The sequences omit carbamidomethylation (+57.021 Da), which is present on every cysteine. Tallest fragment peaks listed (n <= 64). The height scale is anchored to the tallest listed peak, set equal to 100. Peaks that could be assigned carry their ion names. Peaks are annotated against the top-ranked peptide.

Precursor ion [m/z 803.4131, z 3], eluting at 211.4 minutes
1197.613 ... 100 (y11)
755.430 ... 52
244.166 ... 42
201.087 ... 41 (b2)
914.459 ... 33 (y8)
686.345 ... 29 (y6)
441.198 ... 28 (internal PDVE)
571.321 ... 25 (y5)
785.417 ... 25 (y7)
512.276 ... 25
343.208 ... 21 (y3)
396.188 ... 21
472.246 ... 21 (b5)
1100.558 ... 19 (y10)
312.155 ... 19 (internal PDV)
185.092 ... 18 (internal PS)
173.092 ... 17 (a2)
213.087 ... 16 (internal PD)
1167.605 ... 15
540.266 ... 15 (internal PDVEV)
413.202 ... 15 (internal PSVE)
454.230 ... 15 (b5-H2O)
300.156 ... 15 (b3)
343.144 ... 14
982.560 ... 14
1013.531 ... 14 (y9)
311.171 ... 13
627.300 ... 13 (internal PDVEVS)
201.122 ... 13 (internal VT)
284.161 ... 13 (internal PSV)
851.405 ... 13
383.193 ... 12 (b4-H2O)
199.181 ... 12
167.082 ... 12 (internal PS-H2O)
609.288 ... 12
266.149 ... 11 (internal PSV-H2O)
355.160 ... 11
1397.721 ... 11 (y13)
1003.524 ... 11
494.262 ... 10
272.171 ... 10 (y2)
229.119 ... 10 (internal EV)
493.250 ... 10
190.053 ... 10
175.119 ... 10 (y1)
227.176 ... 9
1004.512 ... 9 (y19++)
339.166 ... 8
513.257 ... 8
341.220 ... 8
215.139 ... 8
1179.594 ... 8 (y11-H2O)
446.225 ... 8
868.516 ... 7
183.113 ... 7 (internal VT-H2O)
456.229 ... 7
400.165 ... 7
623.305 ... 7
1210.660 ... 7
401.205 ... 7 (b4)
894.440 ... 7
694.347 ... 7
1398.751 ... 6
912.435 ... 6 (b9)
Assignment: AEVTAPDVEVSLPSVEVDVEAPR [70%]; AEVTAPDVEVSLPSVEVDVQ(deam)APR [20%]
Different peptides fit this precursor.
Measured neutral mass: 2407.217 Da

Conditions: Organism(s): Homo sapiens. Enzymatic digestion was performed using trypsin. The spectra were recorded with HCD fragmentation.